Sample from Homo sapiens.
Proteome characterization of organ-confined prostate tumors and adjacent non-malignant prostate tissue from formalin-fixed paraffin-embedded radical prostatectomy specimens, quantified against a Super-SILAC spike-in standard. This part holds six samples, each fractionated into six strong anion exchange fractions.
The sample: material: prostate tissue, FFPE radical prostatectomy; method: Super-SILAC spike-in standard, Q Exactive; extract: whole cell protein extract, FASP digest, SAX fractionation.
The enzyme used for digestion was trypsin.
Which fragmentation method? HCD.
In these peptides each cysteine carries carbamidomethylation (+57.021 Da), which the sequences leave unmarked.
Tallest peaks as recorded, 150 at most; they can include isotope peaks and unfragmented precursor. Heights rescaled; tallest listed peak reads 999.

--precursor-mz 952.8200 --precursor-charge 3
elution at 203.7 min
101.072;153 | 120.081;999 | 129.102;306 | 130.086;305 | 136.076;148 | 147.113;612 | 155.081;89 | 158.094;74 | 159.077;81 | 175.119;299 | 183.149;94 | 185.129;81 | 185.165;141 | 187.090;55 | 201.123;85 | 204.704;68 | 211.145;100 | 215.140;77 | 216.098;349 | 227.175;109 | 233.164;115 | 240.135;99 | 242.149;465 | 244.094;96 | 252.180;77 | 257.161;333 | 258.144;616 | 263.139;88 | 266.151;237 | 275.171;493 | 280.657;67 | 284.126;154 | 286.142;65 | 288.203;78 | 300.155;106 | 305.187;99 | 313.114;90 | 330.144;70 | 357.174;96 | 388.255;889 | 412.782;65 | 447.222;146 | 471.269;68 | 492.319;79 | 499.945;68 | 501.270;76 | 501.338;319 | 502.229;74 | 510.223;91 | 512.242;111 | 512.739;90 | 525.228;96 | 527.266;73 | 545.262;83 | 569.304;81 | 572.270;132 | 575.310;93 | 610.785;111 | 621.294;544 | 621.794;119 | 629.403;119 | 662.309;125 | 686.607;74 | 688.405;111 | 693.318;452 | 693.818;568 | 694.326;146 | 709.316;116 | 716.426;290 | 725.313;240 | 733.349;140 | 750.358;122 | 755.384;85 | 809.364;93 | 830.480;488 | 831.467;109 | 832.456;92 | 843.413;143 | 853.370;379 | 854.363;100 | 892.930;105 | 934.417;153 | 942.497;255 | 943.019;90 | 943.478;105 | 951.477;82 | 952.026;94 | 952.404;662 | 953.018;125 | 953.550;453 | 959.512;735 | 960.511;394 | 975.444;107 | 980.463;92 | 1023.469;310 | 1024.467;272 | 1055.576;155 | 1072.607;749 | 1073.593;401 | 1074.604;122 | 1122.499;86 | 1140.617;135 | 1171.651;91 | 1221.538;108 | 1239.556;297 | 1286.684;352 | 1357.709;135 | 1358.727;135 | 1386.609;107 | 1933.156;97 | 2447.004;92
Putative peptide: SGPPGEEAQVASQFIADVIENSQIIQK with an M+1 precursor (60%); SGPPGEEAQVASQ[Deamidated]FIADVIENSQIIQK (30%)
Either deamidation, or the instrument picked a heavier isotope.
From protein: Exosome complex component RRP43 (EXOSC8, Q96B26)
Assignments for the leading candidate:
mz,ion
120.08,imm F
388.26,y3
1072.61,y9
959.51,y8
258.14,y2-NH3
147.11,y1
275.17,y2
830.48,y7
242.15,internal QI
960.51,y8 isotope
853.37,b9
1286.68,y11
216.10,internal SQ
257.16,y2-H2O
501.34,y4
1023.47,b11
129.10,y1-H2O
130.09,y1-NH3
716.43,y6
1024.47,b11 isotope
942.50,y8-NH3
725.31,b8
1055.58,y9-NH3
284.13,internal PGE
934.42,b10-H2O
101.07,imm Q
447.22,internal FIAD
1357.71,y12
629.40,y5
227.18,internal II
1221.54,b13-NH3
300.16,internal IAD
357.17,internal IEN
244.09,internal EN
525.23,b6
1171.65,y10
155.08,internal GP
159.08,internal AS
185.13,internal IA
286.14,internal ADV